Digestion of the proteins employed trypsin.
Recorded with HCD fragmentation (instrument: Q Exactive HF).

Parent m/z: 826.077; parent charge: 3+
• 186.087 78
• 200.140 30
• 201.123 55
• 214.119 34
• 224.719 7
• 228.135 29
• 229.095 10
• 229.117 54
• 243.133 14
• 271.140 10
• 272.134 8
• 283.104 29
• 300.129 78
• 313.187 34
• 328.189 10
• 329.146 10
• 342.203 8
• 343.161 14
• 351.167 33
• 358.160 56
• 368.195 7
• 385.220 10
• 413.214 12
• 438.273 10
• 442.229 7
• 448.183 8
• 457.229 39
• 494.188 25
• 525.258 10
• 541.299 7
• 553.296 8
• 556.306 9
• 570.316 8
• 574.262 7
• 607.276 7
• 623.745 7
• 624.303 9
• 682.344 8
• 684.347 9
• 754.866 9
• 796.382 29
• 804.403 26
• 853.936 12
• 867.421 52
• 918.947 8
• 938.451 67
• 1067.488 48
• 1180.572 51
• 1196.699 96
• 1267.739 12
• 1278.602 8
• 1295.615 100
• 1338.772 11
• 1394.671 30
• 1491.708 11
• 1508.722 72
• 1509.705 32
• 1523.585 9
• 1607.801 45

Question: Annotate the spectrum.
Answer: 438.27 y3 | 553.30 y4 | 682.34 y5 | 796.38 y6 | 867.42 y7 | 938.45 y8 | 1067.49 y9 | 1180.57 y10 | 1295.62 y11 | 1394.67 y12 | 1508.72 y13 | 754.87 y13 2+ | 1607.80 y14 | 804.40 y14 2+ | 853.94 y15 2+ | 186.09 b2 | 300.13 b3 | 413.21 b4 | 525.26 y9-H2O 2+ | 1278.60 y11-NH3 | 1491.71 y13-NH3 | 283.10 b3-NH3 | 624.30 b6-NH3 | 272.13 a3 | 385.22 a4 | 200.14 int. NL-CO | 201.12 int. LD-CO | 214.12 int. VN | 228.14 int. NL | 229.10 int. NN | 229.12 int. LD | 243.13 int. IE | 313.19 int. VVN | 328.19 int. EVV | 329.15 int. NVD | 342.20 int. LDI | 343.16 int. NLD | 358.16 int. DIE | 442.23 int. EVVN | 457.23 int. DIEV

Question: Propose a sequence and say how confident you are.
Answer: ANNLDIEVVNVDLEAANEDYKK
How sure: 99%